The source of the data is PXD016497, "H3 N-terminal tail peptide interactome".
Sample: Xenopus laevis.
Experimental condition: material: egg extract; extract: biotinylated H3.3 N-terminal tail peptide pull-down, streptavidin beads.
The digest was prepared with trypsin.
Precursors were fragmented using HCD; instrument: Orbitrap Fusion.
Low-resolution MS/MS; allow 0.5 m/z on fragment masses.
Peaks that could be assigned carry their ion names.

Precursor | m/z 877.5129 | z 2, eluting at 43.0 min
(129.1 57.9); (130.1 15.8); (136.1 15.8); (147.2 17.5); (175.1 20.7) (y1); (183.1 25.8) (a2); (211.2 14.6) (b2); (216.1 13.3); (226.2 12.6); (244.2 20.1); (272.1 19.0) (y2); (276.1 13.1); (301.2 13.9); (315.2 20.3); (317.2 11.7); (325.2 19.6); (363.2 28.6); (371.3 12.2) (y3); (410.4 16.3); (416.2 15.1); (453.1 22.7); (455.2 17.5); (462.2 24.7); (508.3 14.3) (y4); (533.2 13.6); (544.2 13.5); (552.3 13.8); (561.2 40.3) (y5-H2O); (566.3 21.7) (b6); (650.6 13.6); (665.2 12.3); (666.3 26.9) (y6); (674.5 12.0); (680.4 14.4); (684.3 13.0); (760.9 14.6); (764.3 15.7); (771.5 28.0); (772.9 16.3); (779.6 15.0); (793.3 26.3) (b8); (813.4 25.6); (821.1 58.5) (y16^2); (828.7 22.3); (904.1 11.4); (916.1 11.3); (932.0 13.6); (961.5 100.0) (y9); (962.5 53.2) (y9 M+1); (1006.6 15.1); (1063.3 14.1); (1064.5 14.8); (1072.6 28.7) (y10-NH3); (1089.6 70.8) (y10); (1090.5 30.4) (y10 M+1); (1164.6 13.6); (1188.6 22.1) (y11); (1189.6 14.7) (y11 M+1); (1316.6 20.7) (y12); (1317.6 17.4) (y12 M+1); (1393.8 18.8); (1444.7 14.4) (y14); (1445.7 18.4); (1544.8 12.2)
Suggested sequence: IPVGAQVQPVVSAHVPR
ID confidence: 90%
Next best: none
Mods: none | Formula: C79H132N24O21 | Monoisotopic mass: 1752.9999 Da | Matched intensity: 47% | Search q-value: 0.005 | Protein: Starch-binding domain-containing protein 1 (XELAEV_18005855mg, A0A974E027) | Protein positions: 91-107 | Species: Xenopus laevis | Order not shown by the fragments: G4-A5, P9-V11, S12-A13